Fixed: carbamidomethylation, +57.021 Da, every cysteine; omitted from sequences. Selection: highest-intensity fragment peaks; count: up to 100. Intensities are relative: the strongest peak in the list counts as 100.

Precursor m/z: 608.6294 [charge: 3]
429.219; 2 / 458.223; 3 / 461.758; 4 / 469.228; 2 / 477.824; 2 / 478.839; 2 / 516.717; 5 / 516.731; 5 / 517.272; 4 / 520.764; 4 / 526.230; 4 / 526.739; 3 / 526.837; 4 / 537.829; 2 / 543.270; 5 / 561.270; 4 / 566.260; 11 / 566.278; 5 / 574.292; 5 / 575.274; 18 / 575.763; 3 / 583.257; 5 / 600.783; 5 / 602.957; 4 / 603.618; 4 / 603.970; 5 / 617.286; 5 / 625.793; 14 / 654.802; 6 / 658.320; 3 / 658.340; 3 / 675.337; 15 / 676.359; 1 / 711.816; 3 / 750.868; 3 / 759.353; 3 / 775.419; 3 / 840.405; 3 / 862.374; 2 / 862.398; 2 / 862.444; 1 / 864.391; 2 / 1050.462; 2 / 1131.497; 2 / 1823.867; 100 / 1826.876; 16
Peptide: LGHHGTGDSTSVTGGGKQQ 90%
Modified residues: none
Formula: C73H118N26O29
Theoretical neutral mass: 1822.8558 Da
Precursor error: +5.8 ppm
Explained intensity: 61%
Backbone bonds with an ion: 5 of 18
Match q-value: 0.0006
Neutral mass: 1822.866 Da
Stretches of unproven order: L1-S9, T10-S11, G15-Q19
Matched peaks: 516.73: b11-H2O++, 517.27: y5, 566.26: b12-H2O++, 574.29: y6, 575.27: b12++, 602.96: precursor-NH3+++, 625.79: b13++, 658.32: y7-NH3, 675.34: y7, 862.37: b9, 1050.46: b11, 1131.50: b12-H2O, 1823.87: precursor

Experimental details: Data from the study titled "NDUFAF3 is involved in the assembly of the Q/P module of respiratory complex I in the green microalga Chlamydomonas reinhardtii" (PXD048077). The sample originates from Chlamydomonas reinhardtii. Experimental condition: material: purified mitochondria; extract: immunoprecipitation eluate. Protein cleavage by trypsin. MS instrument: Q Exactive.